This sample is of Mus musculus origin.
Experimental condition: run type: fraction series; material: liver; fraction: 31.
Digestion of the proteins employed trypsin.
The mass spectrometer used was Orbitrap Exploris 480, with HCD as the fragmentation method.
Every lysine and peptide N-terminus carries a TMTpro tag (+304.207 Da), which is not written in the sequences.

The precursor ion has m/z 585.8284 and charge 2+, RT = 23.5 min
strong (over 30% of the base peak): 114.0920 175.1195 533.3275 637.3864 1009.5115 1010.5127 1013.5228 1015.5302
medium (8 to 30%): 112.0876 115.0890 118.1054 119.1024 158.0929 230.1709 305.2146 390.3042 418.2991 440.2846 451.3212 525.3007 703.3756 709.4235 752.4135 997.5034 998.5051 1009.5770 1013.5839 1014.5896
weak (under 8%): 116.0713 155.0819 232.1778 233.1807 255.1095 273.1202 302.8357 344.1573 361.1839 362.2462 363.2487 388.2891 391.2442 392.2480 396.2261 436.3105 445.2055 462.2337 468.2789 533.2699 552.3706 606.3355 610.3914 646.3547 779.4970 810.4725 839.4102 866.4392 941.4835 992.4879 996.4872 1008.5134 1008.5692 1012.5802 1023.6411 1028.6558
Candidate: YGLATADR (confidence 99%)
Calculated monoisotopic mass: 1169.6365 Da; Share of listed intensity explained: 29%; Backbone bonds with an ion: 6 of 7; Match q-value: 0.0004; Measured neutral mass: 1169.642 Da; Residues the ladder does not order: A6-D7
Annotated peaks: 112.0876 imm R-NH3; 158.0929 y(1)-NH3; 175.1195 y(1); 273.1202 y(2)-NH3; 305.2146 cleaved tag; 344.1573 y(3)-NH3; 361.1839 y(3); 440.2846 a(1); 445.2055 y(4)-NH3; 462.2337 y(4); 468.2789 b(1); 525.3007 b(2); 533.2699 y(5); 610.3914 a(3); 646.3547 y(6); 703.3756 y(7); 709.4235 b(4); 810.4725 b(5)